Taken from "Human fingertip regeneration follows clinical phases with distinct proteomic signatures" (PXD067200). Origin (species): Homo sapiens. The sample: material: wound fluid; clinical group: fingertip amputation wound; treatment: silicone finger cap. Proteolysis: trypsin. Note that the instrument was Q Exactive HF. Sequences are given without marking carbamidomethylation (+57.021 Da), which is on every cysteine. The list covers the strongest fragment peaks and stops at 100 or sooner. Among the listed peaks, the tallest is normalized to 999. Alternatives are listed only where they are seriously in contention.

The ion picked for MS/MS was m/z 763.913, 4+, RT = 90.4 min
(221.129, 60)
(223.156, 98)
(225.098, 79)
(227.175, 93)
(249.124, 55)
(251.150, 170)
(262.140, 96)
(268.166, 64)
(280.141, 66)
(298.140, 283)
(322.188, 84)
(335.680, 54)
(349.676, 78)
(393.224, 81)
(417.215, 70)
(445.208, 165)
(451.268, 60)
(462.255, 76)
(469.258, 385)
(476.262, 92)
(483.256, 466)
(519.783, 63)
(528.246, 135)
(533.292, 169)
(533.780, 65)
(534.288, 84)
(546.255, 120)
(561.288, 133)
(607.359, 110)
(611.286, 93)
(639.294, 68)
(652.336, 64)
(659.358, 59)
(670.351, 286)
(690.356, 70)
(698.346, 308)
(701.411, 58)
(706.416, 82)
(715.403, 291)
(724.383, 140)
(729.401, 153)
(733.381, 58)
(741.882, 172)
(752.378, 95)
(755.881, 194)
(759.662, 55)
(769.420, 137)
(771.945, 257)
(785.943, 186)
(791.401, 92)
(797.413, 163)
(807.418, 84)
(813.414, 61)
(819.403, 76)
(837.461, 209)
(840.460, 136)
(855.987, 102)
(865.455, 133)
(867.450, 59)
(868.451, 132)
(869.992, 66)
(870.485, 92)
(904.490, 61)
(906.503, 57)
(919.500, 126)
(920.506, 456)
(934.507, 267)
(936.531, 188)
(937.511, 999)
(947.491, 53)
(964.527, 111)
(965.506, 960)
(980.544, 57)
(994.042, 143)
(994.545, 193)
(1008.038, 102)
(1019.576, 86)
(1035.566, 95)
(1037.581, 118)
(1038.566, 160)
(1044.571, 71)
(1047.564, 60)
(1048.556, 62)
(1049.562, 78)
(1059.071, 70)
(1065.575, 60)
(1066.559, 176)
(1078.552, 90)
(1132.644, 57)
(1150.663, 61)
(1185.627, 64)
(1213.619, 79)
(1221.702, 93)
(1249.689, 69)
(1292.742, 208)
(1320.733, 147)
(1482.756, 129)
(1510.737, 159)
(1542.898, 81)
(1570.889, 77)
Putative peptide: no reliable match